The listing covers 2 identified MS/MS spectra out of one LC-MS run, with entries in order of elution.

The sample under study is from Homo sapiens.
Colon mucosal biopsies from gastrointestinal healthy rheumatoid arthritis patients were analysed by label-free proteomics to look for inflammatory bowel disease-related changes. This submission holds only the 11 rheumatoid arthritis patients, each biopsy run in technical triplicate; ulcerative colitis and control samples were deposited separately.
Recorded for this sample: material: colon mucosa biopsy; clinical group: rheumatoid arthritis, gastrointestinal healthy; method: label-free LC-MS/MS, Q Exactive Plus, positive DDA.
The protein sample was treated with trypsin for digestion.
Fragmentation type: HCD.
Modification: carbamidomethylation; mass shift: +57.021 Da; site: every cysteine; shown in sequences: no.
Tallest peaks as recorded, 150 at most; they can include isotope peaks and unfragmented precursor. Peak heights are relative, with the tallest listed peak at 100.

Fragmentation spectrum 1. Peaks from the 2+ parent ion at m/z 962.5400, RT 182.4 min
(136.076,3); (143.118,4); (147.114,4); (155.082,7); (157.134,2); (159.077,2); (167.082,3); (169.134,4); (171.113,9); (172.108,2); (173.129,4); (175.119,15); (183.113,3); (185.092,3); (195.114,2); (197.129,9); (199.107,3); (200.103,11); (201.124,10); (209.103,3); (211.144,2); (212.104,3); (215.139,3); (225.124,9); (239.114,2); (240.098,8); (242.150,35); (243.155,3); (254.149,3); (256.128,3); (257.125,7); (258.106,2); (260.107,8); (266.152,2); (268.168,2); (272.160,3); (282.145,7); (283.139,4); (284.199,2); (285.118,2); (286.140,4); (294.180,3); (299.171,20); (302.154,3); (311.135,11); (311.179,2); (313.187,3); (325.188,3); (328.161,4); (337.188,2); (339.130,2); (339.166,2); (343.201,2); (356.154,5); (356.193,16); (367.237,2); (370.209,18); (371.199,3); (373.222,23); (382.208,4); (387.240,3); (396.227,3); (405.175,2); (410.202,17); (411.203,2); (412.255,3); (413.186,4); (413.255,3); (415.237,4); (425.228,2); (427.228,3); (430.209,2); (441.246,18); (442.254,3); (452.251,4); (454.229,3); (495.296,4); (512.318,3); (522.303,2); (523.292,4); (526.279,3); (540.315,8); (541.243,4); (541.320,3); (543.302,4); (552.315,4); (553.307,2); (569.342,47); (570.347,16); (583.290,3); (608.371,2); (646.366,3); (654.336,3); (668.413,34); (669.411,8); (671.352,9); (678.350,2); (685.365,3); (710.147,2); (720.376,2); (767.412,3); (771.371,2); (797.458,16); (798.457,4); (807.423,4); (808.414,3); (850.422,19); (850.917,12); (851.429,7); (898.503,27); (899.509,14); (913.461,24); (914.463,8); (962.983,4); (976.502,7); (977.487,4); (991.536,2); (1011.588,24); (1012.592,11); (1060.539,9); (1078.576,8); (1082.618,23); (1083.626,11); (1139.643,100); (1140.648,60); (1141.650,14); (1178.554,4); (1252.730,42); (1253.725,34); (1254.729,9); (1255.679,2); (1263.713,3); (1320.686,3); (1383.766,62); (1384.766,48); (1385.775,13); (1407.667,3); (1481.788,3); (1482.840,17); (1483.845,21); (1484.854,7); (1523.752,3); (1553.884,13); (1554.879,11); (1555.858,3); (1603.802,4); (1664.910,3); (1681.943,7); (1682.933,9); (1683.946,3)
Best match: LQQAVMLGALTEVPVPTR isolated at M+1
ID confidence: highly likely, 90%
Modifications: none; Calculated mass: 1922.0659 Da; Precursor neutral mass: 1923.065 Da (M+1 peak)
Annotated peaks:
- internal AV-CO, 143.118
- internal VP-CO, 169.134
- internal AV, 171.113
- internal QA-CO, 172.108
- y1, 175.119
- internal VP, 197.129
- internal PT, 199.107
- internal QA, 200.103
- internal LT, 215.139
- b2-NH3, 225.124
- b2, 242.150
- b2 13C, 243.155
- internal QQ, 257.125
- internal PVP, 294.180
- internal QAV, 299.171
- internal AVM, 302.154
- internal QQA, 328.161
- internal GALT, 343.201
- y3-NH3, 356.193
- b3, 370.209
- y3, 373.222
- a4, 413.255
- internal AVML, 415.237
- internal QQAV, 427.228
- b4, 441.246
- b4 13C, 442.254
- a5, 512.318
- b5-H2O, 522.303
- b5-NH3, 523.292
- b5, 540.315
- b5 13C, 541.320
- y5-NH3, 552.315
- y5, 569.342
- y5 13C, 570.347
- b6-NH3, 654.336
- y6, 668.413
- y6 13C, 669.411
- b6, 671.352
- b7-NH3, 767.412
- y7, 797.458
- y7 13C, 798.457
- y8, 898.503
- y8 13C, 899.509
- y9, 1011.588
- y9 13C, 1012.592
- y10, 1082.618
- y10 13C, 1083.626
- y11, 1139.643
- y11 13C, 1140.648
- y11 13C2, 1141.650
- y12, 1252.730
- y12 13C, 1253.725
- y12 13C2, 1254.729
- b12, 1255.679
- y13, 1383.766
- y13 13C, 1384.766
- y13 13C2, 1385.775
- y14, 1482.840
- y14 13C, 1483.845
- y14 13C2, 1484.854
- y15, 1553.884
- y15 13C, 1554.879
- y16-NH3, 1664.910
- y16, 1681.943
- y16 13C, 1682.933
- y16 13C2, 1683.946

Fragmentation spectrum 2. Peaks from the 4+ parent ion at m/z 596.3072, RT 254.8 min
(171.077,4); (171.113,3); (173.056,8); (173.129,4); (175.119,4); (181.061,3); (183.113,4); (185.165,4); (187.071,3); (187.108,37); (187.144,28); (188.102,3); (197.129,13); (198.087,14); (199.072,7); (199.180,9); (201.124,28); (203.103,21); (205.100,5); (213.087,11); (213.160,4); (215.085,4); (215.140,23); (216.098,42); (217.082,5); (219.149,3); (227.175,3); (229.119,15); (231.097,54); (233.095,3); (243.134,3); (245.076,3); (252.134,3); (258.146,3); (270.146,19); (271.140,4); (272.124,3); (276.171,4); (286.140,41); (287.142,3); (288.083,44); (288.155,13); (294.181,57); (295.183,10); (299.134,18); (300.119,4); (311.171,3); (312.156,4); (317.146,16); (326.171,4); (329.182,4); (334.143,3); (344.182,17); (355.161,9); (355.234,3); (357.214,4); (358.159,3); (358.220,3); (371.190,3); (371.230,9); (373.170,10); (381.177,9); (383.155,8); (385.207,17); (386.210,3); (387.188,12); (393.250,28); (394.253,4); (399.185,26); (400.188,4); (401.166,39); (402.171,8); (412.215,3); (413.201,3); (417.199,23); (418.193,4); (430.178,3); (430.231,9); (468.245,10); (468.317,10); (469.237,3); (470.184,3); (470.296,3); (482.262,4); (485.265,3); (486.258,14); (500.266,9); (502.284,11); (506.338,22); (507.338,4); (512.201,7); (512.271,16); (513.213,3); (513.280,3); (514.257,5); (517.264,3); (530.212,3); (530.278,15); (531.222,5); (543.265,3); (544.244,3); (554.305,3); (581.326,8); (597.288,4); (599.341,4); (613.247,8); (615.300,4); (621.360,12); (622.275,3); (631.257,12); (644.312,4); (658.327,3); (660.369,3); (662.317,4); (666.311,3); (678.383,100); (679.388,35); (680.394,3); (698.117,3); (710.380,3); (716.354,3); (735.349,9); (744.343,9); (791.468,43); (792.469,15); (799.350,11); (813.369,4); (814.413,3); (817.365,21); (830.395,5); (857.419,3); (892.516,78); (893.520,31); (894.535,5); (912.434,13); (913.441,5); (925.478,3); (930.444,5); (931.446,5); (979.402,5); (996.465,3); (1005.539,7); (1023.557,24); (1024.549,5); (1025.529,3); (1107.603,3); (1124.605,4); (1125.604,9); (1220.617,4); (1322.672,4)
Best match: SVTELN[+0.9840]GDIITNTMTLGDIVFK
ID confidence: almost certain, 99%
Modifications: deamidation on N6; Calculated mass: 2381.2036 Da; Precursor neutral mass: 2381.200 Da
Annotated peaks:
- internal LG, 171.113
- internal N[+0.9840]G, 173.056
- internal VT-CO, 173.129
- internal VT-H2O, 183.113
- internal IV-CO, 185.165
- b2, 187.108
- internal IT-CO, 187.144
- internal TN-CO, 188.102
- y3²⁺, 197.129
- internal TN-H2O, 198.087
- internal II-CO, 199.180
- internal VT, 201.124
- internal TE-CO, 203.103
- internal TM-CO, 205.100
- internal TE-H2O, 213.087
- internal IV, 213.160
- internal TM-H2O, 215.085
- internal IT, 215.140
- internal TN, 216.098
- internal II, 227.175
- internal LN[+0.9840], 229.119
- internal TE, 231.097
- internal TM, 233.095
- internal EL, 243.134
- b3-H2O, 270.146
- y2-H2O, 276.171
- internal LN[+0.9840]G, 286.140
- internal LN[+0.9840]G 13C, 287.142
- internal N[+0.9840]GD, 288.083
- b3, 288.155
- y2, 294.181
- y2 13C, 295.183
- internal TNT-H2O, 299.134
- internal ITN-H2O, 311.171
- internal TNT, 317.146
- internal TEL-H2O, 326.171
- internal ITN, 329.182
- internal TMT, 334.143
- internal TEL, 344.182
- internal ELN[+0.9840], 358.159
- internal GDIV, 385.207
- internal GDIV 13C, 386.210
- internal TLGD, 387.188
- y3, 393.250
- y3 13C, 394.253
- b4-H2O, 399.185
- b4-H2O 13C, 400.188
- internal LN[+0.9840]GD, 401.166
- internal LN[+0.9840]GD 13C, 402.171
- b4, 417.199
- internal ITNT, 430.231
- a5, 502.284
- y4, 506.338
- y4 13C, 507.338
- b5-H2O, 512.271
- b5, 530.278
- y5, 621.360
- y6-H2O, 660.369
- y6, 678.383
- y6 13C, 679.388
- y6 13C2, 680.394
- y7, 791.468
- y7 13C, 792.469
- b8-H2O, 799.350
- b8, 817.365
- y8, 892.516
- y8 13C, 893.520
- b9-H2O, 912.434
- b9-H2O 13C, 913.441
- b9, 930.444
- b9 13C, 931.446
- y9-H2O, 1005.539
- y9, 1023.557
- y10, 1124.605
- y12-NH3, 1322.672